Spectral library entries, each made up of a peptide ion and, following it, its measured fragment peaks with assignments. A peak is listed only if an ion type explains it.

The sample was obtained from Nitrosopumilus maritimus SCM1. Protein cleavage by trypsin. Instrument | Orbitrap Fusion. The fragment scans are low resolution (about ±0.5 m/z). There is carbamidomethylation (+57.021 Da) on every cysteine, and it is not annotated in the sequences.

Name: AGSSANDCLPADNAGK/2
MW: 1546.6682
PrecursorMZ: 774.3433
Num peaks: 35
204.12 98 y2
216.07 28 b3
285.16 59 b4-H2O
346.24 41 a5
356.14 77 b5-H2O
372.14 21 y4-NH3
374.22 41 b5
389.22 89 y4
390.23 28 y4 isotope
471.17 41 b6-NH3
488.19 39 b6
504.25 61 y5
585.22 31 b7-H2O
586.16 55 b7-NH3
603.27 35 b7
654.37 52 y7-H2O
655.35 101 y7-NH3
672.39 999 y7
745.30 22 b8-H2O
746.28 28 b8-NH3
765.34 24 prec-H2O 2+
767.40 27 y8-H2O
768.34 30 y8-NH3
785.43 144 y8
786.43 73 y8 isotope
858.37 47 b9-H2O
876.39 37 b9
928.39 28 y9-NH3
945.43 191 y9
946.47 58 y9 isotope
1060.52 192 y10
1061.49 107 y10 isotope
1157.54 36 y11-NH3
1174.57 266 y11
1175.55 83 y11 isotope
Estimated probability: 99%